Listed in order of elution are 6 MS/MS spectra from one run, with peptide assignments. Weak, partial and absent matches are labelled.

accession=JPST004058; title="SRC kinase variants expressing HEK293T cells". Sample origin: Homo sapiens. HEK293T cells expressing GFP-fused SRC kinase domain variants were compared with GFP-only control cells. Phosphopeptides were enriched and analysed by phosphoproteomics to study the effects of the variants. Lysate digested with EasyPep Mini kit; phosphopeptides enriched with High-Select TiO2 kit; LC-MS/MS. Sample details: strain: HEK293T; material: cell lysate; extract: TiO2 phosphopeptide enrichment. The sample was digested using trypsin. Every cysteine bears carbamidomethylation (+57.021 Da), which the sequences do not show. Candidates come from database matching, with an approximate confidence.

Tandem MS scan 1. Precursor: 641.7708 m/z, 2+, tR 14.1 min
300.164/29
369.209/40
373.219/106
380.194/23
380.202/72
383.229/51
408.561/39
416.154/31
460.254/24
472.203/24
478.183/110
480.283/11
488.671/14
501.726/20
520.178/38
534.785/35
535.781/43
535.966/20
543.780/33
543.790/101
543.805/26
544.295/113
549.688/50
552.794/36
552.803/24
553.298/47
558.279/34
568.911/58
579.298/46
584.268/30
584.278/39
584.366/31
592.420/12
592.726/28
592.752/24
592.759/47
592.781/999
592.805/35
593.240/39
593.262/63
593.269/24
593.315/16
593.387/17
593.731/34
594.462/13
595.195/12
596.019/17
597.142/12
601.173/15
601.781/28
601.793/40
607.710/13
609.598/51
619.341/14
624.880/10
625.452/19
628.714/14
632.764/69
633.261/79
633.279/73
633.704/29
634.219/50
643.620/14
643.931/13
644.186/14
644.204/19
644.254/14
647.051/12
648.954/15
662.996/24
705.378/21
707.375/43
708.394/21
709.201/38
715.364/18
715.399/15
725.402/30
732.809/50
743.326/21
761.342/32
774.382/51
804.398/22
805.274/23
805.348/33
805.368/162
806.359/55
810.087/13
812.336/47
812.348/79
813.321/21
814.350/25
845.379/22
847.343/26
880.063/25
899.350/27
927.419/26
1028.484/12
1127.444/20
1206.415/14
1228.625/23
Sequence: RGPS(+79.97)PPAS(+79.97)PTR
Reliability: highly likely
Elemental formula: C47H81N17O21P2
Matched intensity: 40%
Bond coverage: 3 of 10
What each peak is: 373.219 (y(3) +PTR); 805.368 (y(7)); 478.183 (b(4)); 743.326 (b(7) +PPA); 593.240 (y(5)-H2O); 707.375 (y(7)-H3PO4); 380.202 (b(4)-H3PO4); 812.348 (b(8)-H3PO4); 592.781 (prec-H3PO4²⁺); 632.764 (prec-H2O²⁺); 633.261 (prec-NH3²⁺)

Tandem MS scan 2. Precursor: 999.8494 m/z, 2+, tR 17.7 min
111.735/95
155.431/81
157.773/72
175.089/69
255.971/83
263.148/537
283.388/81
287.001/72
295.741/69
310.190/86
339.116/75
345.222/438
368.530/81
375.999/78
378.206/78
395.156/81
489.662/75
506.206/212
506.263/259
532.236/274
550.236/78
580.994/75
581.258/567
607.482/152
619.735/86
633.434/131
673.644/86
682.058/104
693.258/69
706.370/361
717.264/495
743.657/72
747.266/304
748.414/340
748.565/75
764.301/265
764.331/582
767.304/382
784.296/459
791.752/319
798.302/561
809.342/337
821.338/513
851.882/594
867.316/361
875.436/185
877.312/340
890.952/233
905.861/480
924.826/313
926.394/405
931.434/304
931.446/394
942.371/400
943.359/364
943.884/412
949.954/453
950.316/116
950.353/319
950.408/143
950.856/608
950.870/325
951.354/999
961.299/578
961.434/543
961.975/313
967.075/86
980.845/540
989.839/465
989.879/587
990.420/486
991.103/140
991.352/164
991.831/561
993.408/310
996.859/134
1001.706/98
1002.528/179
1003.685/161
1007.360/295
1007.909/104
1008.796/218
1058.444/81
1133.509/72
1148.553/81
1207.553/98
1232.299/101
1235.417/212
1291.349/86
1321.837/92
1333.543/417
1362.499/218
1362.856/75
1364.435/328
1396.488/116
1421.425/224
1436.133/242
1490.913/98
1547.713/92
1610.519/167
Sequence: TSEVY(+79.97)SDDEEEEEDDK
Reliability: highly likely
Elemental formula: C76H112N17O44P
Matched intensity: 13%
Bond coverage: 5 of 15
What each peak is: 506.206 (y(4)); 764.301 (y(6) +EE); 791.752 (y(12)²⁺); 747.266 (b(6)); 1235.417 (b(10)); 1364.435 (b(11) +E); 950.856 (prec-H3PO4²⁺); 991.352 (prec-NH3²⁺); 951.354 (prec-H3PO4²⁺ iso1)

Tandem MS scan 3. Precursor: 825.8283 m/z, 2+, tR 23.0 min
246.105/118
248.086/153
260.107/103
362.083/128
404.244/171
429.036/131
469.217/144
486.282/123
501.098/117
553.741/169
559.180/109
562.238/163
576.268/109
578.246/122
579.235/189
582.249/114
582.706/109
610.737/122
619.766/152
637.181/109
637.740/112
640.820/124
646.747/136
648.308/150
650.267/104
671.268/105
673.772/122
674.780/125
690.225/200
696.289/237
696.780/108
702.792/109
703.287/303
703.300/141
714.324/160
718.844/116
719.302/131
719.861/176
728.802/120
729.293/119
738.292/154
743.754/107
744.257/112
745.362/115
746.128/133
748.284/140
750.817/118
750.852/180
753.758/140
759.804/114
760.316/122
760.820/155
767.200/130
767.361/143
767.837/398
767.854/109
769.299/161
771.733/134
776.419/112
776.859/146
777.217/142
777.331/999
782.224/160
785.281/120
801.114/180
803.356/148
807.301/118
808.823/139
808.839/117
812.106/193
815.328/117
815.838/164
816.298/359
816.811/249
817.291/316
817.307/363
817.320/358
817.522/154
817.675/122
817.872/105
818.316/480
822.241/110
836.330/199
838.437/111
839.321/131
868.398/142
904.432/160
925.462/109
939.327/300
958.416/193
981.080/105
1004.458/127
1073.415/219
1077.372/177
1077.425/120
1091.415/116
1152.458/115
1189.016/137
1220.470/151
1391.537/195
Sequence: CVGNFGNSS(+79.97)GEVDTK
Reliability: more likely than not
Other possibilities: CVGNFGNSSGEVDT(+79.97)K - less likely
Too few site-determining ions to place the modification firmly.
What each peak is under the best match: 648.308 (y(6)); 815.328 (y(7) +S(+79.97)); 1073.415 (y(10) +GNS); 1220.470 (y(11) +F); 610.737 (y(11)²⁺); 1391.537 (y(13) +GN); 696.289 (y(13)²⁺); 260.107 (b(2) +CV); 578.246 (b(5) +GNF); 836.330 (b(8) +GNS); 818.316 (b(8)-H2O); 1091.415 (b(11)-H3PO4); 816.811 (prec-H2O²⁺); 817.307 (prec-NH3²⁺)

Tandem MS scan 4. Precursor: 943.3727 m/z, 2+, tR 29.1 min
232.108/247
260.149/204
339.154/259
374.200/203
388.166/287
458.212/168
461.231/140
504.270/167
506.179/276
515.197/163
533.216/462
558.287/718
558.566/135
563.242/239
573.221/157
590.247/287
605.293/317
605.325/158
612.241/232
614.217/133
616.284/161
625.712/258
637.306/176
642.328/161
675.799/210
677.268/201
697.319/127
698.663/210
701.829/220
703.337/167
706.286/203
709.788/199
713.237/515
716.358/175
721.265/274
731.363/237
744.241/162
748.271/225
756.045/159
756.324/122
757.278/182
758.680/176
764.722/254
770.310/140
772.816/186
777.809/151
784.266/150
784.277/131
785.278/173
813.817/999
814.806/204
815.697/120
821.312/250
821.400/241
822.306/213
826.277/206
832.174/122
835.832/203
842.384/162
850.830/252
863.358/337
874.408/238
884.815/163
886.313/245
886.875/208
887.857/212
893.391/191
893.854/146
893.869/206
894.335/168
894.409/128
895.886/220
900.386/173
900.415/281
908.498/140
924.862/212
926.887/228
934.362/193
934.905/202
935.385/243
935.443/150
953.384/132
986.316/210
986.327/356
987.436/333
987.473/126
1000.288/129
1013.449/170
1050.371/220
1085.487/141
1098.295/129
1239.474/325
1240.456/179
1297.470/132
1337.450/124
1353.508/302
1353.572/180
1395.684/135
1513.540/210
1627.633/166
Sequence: CVICGGPGVSDAYY(+79.97)CK
Reliability: more likely than not
Other possibilities: CVICGGPGVSDAY(+79.97)YCK - less likely
Too few site-determining ions to place the modification firmly.
What each peak is under the best match: 713.237 (y(4)); 784.277 (y(5) +A); 986.327 (y(7) +SD); 1239.474 (y(10) +PGV); 1353.508 (y(12) +GG); 677.268 (y(12)²⁺); 1513.540 (y(13) +C); 757.278 (y(13)²⁺); 813.817 (y(14)²⁺ +I); 863.358 (y(15)²⁺ +V); 533.216 (b(4)); 590.247 (b(5) +G); 900.415 (b(9)); 987.436 (b(10) +S); 748.271 (y(13)-H2O²⁺); 232.108 (a(2)); 934.362 (prec-H2O²⁺); 388.166 (internal-ICGG)

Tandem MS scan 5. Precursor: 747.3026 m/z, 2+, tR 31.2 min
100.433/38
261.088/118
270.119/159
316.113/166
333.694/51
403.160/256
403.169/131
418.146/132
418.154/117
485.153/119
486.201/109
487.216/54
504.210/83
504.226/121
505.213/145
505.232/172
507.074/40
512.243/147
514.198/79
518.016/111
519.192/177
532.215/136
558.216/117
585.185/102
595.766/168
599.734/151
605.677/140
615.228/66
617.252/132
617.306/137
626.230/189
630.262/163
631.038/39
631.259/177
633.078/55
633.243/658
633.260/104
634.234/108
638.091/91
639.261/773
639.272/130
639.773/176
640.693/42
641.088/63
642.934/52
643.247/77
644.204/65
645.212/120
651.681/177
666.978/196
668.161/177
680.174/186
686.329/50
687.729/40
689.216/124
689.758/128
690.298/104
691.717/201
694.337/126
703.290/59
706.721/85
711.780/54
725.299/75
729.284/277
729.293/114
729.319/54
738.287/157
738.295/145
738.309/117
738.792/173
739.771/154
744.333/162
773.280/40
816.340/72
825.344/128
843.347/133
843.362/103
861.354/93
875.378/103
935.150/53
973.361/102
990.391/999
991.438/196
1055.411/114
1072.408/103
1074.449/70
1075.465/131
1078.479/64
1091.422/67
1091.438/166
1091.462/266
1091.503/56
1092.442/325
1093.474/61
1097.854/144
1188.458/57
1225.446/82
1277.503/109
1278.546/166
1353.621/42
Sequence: SEWTDELNTY(+79.97)R
Reliability: almost certain
Elemental formula: C61H89N16O26P
Matched intensity: 33%
Bond coverage: 7 of 10
What each peak is: 418.146 (y(2) +Y(+79.97)R); 519.192 (y(3) +T); 633.243 (y(4) +N); 875.378 (y(6) +EL); 990.391 (y(7) +D); 1091.438 (y(8) +T); 1277.503 (y(9) +W); 639.261 (y(9)²⁺); 403.160 (b(3) +SEW); 504.210 (b(4) +T); 861.354 (b(7) +DEL); 615.228 (y(4)-H2O); 729.293 (y(5)-NH3); 973.361 (y(7)-NH3); 630.262 (y(9)-H2O²⁺); 486.201 (b(4)-H2O); 843.347 (b(7)-H2O); 738.295 (prec-H2O²⁺); 738.792 (prec-NH3²⁺)

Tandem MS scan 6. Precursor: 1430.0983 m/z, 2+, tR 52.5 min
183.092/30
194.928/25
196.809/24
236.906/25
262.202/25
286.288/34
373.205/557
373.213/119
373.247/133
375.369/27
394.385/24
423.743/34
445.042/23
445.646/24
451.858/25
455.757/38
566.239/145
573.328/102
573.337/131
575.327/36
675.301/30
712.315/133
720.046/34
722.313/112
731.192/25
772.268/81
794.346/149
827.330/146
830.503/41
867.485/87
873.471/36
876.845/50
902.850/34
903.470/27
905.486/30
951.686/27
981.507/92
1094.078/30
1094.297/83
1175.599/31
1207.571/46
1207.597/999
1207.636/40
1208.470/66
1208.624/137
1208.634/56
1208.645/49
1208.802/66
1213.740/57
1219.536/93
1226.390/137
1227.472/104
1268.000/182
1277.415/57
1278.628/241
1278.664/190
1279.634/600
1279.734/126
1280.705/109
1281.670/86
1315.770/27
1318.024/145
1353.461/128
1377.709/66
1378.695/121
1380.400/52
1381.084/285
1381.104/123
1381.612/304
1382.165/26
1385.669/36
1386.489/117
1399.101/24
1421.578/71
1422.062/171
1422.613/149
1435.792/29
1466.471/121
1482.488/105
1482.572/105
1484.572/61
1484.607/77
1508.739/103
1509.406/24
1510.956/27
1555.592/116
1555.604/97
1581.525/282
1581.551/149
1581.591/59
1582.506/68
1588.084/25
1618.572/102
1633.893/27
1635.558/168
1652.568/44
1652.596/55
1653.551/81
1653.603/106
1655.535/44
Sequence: (-17.03)-QITQEEDDS(+79.97)DEEVAPENFFSLPEK
Reliability: highly likely
Elemental formula: C120H176N27O52P
Matched intensity: 39%
Bond coverage: 10 of 23
What each peak is: 373.205 (y(3) +PEK); 573.328 (y(5) +SL); 981.507 (y(8) +NFF); 1207.597 (y(10) +PE); 1278.628 (y(11) +A); 1377.709 (y(12) +V); 1318.024 (y(22)²⁺); 712.315 (b(6)); 827.330 (b(7) +D); 1353.461 (b(11)); 1482.488 (b(12) +E); 1581.551 (b(13) +V); 1652.596 (b(14) +A); 566.239 (b(5)-NH3); 1635.558 (b(14)-NH3); 1381.104 (prec-H3PO4²⁺); 1421.578 (prec-NH3²⁺); 722.313 (internal-PENFFS); 1381.612 (prec-H3PO4²⁺ iso1); 1653.603 (b(14) iso1)